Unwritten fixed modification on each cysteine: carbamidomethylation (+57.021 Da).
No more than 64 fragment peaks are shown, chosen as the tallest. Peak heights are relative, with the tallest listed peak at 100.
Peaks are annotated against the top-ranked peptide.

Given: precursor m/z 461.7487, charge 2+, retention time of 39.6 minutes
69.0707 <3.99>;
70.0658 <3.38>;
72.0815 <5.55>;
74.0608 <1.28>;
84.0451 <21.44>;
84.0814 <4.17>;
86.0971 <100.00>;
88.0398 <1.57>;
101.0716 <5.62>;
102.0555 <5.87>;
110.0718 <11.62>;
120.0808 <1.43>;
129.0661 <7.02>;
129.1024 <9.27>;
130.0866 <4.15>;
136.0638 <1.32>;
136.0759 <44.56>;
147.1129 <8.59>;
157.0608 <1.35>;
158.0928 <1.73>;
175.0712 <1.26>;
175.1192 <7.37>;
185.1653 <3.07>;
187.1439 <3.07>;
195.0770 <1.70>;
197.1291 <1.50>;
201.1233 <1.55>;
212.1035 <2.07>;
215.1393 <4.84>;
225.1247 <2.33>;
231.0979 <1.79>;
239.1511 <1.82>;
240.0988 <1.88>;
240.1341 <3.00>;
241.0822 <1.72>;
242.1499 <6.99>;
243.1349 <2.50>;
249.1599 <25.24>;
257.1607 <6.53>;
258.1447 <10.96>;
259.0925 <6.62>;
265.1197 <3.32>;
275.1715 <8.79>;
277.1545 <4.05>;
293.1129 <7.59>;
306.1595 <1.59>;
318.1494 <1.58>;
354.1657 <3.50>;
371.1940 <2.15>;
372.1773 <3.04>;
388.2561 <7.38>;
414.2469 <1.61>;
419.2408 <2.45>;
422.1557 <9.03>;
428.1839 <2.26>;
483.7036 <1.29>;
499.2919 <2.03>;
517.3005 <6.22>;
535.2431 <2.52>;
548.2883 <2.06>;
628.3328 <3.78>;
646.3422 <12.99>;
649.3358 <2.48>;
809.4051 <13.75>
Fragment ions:
ion	m/z
y1	147.11
y2	275.17
y3	388.26
y4	517.30
y5	646.34
y6	809.41
b2	277.15
b4	535.24
y1-18	129.10
y1-17	130.09
y2-18	257.16
y2-17	258.14
y4-18	499.29
y5-18	628.33
a2	249.16
internal EL-28	215.14
internal EL-18	225.12
internal EE-28	231.10
internal EE-18	241.08
internal LQ	242.15
internal EL	243.13
internal EE	259.09
internal YE-28	265.12
internal YE	293.11
internal EEL-18	354.17
internal ELQ	371.19
internal EEL	372.18
internal YEE	422.16
immonium E-18	84.05
immonium K-17	84.08
immonium L/I	86.10
immonium Q	101.07
immonium E	102.06
immonium Y	136.08
Likeliest peptide: IYEELQK, probability 0.99
Modifications: none; Monoisotopic mass: 921.4807 Da; Precursor error: +2.3 ppm; Explained intensity: 81%; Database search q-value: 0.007; Stretches of unproven order: none

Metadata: Species listed for the study: Caenorhabditis elegans and Homo sapiens. Protease used: trypsin. These are HCD spectra acquired on Q Exactive HF.